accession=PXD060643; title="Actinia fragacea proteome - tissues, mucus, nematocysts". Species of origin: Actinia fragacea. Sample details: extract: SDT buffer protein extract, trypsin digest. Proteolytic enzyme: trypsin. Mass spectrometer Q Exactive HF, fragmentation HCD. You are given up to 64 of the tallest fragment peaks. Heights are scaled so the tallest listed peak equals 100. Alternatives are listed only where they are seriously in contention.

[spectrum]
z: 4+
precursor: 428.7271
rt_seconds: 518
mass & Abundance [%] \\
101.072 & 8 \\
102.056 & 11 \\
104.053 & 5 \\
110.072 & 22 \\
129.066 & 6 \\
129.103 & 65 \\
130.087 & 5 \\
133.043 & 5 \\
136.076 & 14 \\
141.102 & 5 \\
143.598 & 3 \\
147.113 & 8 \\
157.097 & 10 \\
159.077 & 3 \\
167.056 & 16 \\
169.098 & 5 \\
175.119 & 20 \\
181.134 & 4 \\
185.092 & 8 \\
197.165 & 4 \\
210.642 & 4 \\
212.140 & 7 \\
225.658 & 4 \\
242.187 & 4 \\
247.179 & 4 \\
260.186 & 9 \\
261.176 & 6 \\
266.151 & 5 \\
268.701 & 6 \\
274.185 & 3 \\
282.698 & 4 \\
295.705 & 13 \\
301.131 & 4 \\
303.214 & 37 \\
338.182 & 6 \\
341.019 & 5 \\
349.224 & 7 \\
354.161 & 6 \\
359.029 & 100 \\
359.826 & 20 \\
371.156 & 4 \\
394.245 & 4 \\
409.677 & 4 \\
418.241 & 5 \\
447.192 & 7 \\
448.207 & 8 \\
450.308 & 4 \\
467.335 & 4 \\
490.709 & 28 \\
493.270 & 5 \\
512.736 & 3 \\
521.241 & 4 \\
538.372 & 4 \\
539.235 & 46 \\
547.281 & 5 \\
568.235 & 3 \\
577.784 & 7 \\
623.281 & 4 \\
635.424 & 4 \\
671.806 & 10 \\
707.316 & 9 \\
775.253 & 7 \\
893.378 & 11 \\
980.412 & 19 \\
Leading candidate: KLKPPAPSGEC[Carbamidomethyl]EDKR (confidence 0.99)
Calculated monoisotopic mass: 1710.8723 Da | Precursor mass error: +4.1 ppm | Intensity explained: 43% | Cleavages seen: 12 of 14 | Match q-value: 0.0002 | Source protein: Uncharacterized protein LOC116297886 (LOC116297886, A0A6P8I2N1) | Position in protein: 87-101 | Order taken from the database: K1-L2, G9-E10
Labelled peaks: {"102.056": "imm(E)", "133.043": "imm(C(cam))", "143.598": "y2-NH3^2", "175.119": "y1", "225.658": "b4-NH3^2", "242.187": "b2", "266.151": "PPA internal", "274.185": "b5-NH3^2", "282.698": "b5^2", "303.214": "y2", "354.161": "y5^2", "359.826": "y9^3", "371.156": "PSGE internal", "394.245": "KPPA internal", "409.677": "y6-H2O^2", "418.241": "y3", "447.192": "y7^2", "448.207": "y12^3", "450.308": "b4-NH3", "467.335": "b4", "490.709": "y8^2", "539.235": "y9^2", "547.281": "y4", "623.281": "y11^2", "635.424": "b6", "671.806": "y12^2", "707.316": "y5", "893.378": "y7", "980.412": "y8"}